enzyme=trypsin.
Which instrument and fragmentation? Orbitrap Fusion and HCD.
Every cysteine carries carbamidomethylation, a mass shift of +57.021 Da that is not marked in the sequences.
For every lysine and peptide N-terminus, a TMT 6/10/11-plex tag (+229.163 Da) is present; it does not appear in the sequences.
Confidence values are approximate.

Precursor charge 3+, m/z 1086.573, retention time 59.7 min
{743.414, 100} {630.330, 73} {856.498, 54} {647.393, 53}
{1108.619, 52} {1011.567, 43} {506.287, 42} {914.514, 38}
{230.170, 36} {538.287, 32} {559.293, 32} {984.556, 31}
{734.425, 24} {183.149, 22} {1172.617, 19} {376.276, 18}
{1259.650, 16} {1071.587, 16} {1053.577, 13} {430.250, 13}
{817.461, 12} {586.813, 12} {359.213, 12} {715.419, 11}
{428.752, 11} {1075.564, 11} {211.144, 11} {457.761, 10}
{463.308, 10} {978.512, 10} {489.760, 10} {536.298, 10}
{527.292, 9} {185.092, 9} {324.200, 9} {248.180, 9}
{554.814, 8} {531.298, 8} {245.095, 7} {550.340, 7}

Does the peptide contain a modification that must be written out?
Yes, the peptide bears oxidation on M22.

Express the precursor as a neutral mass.
By the relation M = (m/z − 1.00728) × 3, M is 3256.697 Da.

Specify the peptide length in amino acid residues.
Peptide length = 27 residues.

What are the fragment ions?
376.276: y1 +K, 463.308: y2 +S, 550.340: y3 +S, 647.393: y4 +P, 324.200: y4^2+, 734.425: y5 +S, 978.512: y7 +PM[+15.9949], 489.760: y7^2+, 1075.564: y8 +P, 538.287: y8^2+, 1172.617: y9 +P, 586.813: y9^2+, 359.213: b1 +E, 430.250: b2 +A, 559.293: b3 +E, 630.330: b4 +A, 743.414: b5 +L, 856.498: b6 +L, 984.556: b7 +Q, 1071.587: b8 +S, 1259.650: b10 +MG, 817.461: y6-64, 914.514: y7-64, 457.761: y7-64^2+, 1011.567: y8-64, 506.287: y8-64^2+, 1108.619: y9-64, 554.814: y9-64^2+, 1053.577: b8-18, 531.298: a3, 715.419: a5, 183.149: internal PI-28, 185.092: internal SP, 211.144: internal PI, 245.095: internal PM[+15.9949], 230.170: tag ion

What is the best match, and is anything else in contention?
EAEALLQSMGLTTDSPIVPPPM[+15.9949]SPSSK (confidence 99%)